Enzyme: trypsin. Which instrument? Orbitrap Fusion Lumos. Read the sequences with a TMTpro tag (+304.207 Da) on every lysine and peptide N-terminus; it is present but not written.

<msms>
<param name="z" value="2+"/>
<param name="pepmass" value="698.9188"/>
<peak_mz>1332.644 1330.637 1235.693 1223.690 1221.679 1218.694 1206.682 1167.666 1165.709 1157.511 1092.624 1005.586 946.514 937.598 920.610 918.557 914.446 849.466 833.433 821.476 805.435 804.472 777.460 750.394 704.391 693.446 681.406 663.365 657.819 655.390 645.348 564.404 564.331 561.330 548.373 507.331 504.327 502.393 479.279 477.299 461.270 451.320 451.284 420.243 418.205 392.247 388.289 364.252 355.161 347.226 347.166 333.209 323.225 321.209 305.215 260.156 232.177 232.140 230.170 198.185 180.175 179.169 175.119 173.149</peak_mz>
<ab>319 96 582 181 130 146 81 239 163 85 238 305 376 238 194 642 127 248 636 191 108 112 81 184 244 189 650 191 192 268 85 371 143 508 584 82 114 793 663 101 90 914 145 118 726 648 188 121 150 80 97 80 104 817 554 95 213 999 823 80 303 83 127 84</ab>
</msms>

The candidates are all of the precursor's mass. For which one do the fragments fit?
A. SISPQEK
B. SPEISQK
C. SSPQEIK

Selected: C, SSPQEIK.

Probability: 0.90
Matched peaks:
451.320  y1
564.404  y2
693.446  y3
918.557  y5
1005.586  y6
392.247  b1
479.279  b2
704.391  b4
833.433  b5
946.514  b6
804.472  y4-NH3
461.270  b2-H2O
364.252  a1
451.284  a2
805.435  a5
355.161  internal PQE
305.215  tag ion